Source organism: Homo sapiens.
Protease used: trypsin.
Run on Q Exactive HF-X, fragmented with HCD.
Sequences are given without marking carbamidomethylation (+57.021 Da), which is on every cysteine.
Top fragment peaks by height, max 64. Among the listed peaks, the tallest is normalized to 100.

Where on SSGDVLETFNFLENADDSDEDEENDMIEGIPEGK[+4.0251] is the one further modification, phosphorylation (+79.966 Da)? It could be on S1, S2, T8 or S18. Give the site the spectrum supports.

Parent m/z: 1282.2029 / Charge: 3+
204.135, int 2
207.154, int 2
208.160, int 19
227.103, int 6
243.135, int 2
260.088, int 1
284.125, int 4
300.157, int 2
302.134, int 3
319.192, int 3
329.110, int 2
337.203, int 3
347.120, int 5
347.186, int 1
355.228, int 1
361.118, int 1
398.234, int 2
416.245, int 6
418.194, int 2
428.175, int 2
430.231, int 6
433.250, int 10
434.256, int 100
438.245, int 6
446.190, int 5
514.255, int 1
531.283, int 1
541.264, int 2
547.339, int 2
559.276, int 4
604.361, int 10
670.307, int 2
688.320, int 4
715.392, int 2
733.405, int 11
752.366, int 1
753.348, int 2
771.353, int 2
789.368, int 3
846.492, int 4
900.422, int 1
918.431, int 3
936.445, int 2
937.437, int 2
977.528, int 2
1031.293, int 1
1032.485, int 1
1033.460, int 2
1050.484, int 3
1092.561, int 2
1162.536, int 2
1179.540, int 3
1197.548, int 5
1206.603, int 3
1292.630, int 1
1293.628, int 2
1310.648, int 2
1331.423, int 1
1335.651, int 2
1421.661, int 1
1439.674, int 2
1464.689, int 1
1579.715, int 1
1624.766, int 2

It is on S18, making the peptide SSGDVLETFNFLENADDS[+79.9663]DEDEENDMIEGIPEGK[+4.0251]. Supporting ion data: b8 at 789.368, b10 at 1050.484 and b11 at 1197.548. Fit: S18, not T8. b4 at 347.120, b5 at 446.190 and b11 at 1197.548: consistent with S18, not with S2. Fits S18, not S1: b4 at 347.120, b5 at 446.190 and b11 at 1197.548.

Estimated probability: 99%
Ions assigned:
y2 208.160
PE internal 227.103
LE internal 243.135
SGD internal 260.088
PEG internal 284.125
IEG internal 300.157
y3-H2O 319.192
b4-H2O 329.110
y3 337.203
b4 347.120
NDM internal 361.118
y4-H2O 416.245
a5 418.194
b5-H2O 428.175
y4 434.256
b5 446.190
a6 531.283
b6-H2O 541.264
y5 547.339
b6 559.276
y6 604.361
b7-H2O 670.307
b7 688.320
y7-H2O 715.392
y7 733.405
b8-H2O 771.353
b8 789.368
y8 846.492
b9-H2O 918.431
b9 936.445
y9 977.528
b10-NH3 1033.460
b10 1050.484
y10 1092.561
b11-H2O 1179.540
b11 1197.548
y11 1206.603
b12-H2O 1292.630
b12-H2O 13C 1293.628
b12 1310.648
y12 1335.651
b13-H2O 1421.661
b13 1439.674
y13 1464.689
y14 1579.715
b15 1624.766